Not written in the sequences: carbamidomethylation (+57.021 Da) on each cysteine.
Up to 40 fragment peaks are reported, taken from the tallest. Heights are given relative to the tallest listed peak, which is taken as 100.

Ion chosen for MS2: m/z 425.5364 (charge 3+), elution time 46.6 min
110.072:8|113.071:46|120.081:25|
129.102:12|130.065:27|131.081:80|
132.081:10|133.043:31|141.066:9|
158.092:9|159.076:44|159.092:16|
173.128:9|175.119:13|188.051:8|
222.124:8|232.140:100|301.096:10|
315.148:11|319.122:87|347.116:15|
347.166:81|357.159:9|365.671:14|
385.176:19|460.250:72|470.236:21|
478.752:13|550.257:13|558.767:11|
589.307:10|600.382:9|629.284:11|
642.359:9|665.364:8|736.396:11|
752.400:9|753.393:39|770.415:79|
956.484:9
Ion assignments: 175.119 (y1+), 232.140 (y2+), 347.166 (y3+), 460.250 (y4+), 642.359 (y6+), 770.415 (y7+), 956.484 (y8+), 478.752 (y8++), 558.767 (y9++), 159.076 (b2+), 158.092 (y1-NH3+), 752.400 (y7-H2O+), 753.393 (y7-NH3+), 470.236 (y8-NH3++), 550.257 (y9-NH3++), 141.066 (b2-H2O+), 301.096 (b3-H2O+), 131.081 (a2+), 319.122 (int CW-CO), 347.116 (int CW), 133.043 (immonium C(cam)), 159.092 (immonium W)
Peptide candidates:
1) GTCWQT[Dehydrated]VIDGR [very likely]
Molecular formula: C54H83N17O17S; Precursor error: +0.0 ppm; Explained intensity: 75%; Protein match: Fibrillin-1 (Fbn1, A6HPX0); Protein's organism: Rattus norvegicus; Order not fixed by the main ion series: G1-T2, T6-V7

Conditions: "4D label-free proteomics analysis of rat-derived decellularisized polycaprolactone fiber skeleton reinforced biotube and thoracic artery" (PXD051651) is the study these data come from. Source organism: Rattus norvegicus. The sample: material: decellularized polycaprolactone fiber reinforced biotube. Enzyme: trypsin. MS instrument: Orbitrap Fusion | fragmentation: HCD.